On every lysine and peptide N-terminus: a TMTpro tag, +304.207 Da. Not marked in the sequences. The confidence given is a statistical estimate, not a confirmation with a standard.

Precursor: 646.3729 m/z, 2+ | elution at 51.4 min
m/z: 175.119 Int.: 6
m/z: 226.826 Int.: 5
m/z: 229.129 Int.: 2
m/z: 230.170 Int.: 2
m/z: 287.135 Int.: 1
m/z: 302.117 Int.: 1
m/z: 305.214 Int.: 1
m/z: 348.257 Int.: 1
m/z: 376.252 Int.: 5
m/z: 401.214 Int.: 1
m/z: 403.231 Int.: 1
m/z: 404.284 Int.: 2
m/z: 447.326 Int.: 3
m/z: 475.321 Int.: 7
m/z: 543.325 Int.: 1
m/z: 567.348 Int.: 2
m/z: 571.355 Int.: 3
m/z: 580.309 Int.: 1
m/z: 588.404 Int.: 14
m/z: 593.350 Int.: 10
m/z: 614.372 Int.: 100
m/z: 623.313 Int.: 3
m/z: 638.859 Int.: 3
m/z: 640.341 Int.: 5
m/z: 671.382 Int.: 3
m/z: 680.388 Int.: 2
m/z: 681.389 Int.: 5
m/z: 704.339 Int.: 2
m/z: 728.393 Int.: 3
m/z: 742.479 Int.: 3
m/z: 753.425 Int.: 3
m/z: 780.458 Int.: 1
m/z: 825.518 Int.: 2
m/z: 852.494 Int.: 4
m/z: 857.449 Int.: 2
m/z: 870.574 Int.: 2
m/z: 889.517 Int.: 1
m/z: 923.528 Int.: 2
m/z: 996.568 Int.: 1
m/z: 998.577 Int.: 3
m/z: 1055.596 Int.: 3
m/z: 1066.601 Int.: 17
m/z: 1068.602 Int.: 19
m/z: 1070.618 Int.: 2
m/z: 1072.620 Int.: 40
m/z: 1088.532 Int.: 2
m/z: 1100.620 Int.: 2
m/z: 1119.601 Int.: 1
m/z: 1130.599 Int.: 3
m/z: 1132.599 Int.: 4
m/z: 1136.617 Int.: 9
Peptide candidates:
  AVLPGM[+15.9949]VER: 0.90
Mods: oxidation on M6 | Calculated monoisotopic mass: 1290.7290 Da | Share of listed intensity explained: 50% | Backbone bonds with an ion: 6 of 8 | Measured neutral mass: 1290.731 Da | Order taken from the database: P4-G5, V7-E8
Fragment matches: 614.372 -> precursor-CH4SO²⁺ | 588.404 -> b3 | 475.321 -> b2 | 175.119 -> y1 | 376.252 -> b1 | 640.341 -> y6-CH4SO | 852.494 -> y8-CH4SO | 447.326 -> a2 | 753.425 -> y7-CH4SO | 742.479 -> b5 | 825.518 -> b6-CH4SO | 704.339 -> y6 | 305.214 -> whole tag | 348.257 -> a1 | 287.135 -> y2-NH3 | 403.231 -> y3 | 889.517 -> b6
Probable second peptide in the scan: VYNVAGSSGEGAATPVR (3+), giving 543.325 -> y5 | 567.348 -> b2 | 671.382 -> y7 | 681.389 -> b3 | 780.458 -> b4 | 857.449 -> y9 | 1088.532 -> y12

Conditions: Peptides were produced with trypsin as the protease. Mass spectrometer used: Orbitrap Fusion Lumos.